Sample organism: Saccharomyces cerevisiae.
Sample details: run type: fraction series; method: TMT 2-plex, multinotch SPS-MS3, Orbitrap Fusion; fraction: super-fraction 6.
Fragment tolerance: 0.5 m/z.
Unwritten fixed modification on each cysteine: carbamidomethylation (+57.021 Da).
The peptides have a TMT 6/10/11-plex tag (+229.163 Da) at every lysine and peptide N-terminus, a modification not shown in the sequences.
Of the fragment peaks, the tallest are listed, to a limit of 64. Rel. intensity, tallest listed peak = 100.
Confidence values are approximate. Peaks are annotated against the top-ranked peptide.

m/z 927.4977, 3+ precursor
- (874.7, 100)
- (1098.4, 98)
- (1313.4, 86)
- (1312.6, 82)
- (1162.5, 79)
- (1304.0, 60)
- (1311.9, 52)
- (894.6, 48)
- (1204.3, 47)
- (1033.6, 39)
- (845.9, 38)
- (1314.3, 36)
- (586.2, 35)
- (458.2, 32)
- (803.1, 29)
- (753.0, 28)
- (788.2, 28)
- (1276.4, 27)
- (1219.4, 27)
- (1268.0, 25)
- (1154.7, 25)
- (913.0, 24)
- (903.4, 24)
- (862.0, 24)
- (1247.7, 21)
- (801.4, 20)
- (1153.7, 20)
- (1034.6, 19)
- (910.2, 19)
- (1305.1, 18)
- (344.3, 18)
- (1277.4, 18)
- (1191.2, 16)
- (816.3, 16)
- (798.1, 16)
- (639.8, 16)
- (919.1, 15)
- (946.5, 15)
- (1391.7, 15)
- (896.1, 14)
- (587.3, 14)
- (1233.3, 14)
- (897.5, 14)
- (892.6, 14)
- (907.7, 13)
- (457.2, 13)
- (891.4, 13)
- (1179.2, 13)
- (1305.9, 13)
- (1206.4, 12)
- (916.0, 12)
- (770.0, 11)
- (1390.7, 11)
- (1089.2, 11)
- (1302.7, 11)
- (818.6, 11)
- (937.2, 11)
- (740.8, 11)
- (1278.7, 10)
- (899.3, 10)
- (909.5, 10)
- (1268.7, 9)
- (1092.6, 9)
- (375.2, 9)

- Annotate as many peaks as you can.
  458.2 [y4] | 816.3 [y7 +TQE] | 788.2 [y12^2] | 1098.4 [y17^2] | 1219.4 [y19^2 +LE] | 457.2 [b2 +NL] | 586.2 [b3 +E] | 801.4 [b5 +SQ] | 1092.6 [b7 +QY] | 1206.4 [b8 +N] | 874.7 [b11^2 +ALK] | 903.4 [b12^2 +G] | 1304.0 [b19^2] | 1033.6 [b14^2 or y9] | 1162.5 [y18^2 or b16^2] | 1390.7 [y10 or b10]

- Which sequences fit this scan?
  NLESQQYNALKGCTQEGILR [99%]

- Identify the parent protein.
  Small ribosomal subunit protein uS4m (NAM9, P27929), residues 227 to 246.

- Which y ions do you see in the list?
  y4, y7, y12, y17 and y19.